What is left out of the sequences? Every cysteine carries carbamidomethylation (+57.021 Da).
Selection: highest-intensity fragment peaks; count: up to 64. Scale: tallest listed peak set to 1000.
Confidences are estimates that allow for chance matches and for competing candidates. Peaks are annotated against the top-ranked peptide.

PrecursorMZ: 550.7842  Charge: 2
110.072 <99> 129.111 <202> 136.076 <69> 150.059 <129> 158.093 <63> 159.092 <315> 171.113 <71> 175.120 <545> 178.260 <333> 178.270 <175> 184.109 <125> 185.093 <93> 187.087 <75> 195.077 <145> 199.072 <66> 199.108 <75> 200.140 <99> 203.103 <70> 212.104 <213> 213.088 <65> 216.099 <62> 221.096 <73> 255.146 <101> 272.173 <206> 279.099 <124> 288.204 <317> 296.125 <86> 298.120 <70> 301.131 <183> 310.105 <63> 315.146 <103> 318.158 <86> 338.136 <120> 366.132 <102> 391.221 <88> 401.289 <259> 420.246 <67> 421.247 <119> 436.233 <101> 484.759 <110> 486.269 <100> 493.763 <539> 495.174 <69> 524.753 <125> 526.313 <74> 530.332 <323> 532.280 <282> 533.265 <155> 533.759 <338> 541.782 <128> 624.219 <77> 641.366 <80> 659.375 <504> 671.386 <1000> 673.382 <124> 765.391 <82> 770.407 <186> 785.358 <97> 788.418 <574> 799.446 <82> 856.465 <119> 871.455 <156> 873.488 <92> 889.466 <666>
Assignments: y1 +R (175.120), y2 +L (288.204), y3 +L (401.289), y4 +E (530.332), y5 +Q[Deamidated] (659.375), y6 +E (788.418), y7 +T (889.466), y8++ +P (493.763), b2 +NP (212.104), y1-NH3 (158.093), y5-H2O (641.366), y6-H2O (770.407), y7-H2O (871.455), y7-H2O++ (436.233), y8-H2O++ (484.759), b2-NH3 (195.077), b3-NH3 (296.125), a2 (184.109), p-H2O++ (541.782), PT-CO internal (171.113), PT internal (199.108)
Sequence: NPTEQ[Deamidated]ELLR, probability 0.99
Mass error: +2.6 ppm
Share of listed intensity explained: 46%
Bond coverage: 8 of 8
From protein: Cytochrome P450 monooxygenase protein (RHE_PD00215, Q8KLB1)
Measured neutral mass: 1099.554 Da
Residues whose order the peaks leave open: none

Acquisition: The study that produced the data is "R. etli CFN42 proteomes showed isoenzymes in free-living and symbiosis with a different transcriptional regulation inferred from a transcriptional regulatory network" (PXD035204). Sample: Rhizobium etli CFN 42. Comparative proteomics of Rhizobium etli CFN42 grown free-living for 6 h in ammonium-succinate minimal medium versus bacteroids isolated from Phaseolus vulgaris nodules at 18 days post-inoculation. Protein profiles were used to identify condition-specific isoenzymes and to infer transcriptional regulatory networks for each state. Proteolysis: trypsin. Recorded with HCD fragmentation (instrument: LTQ).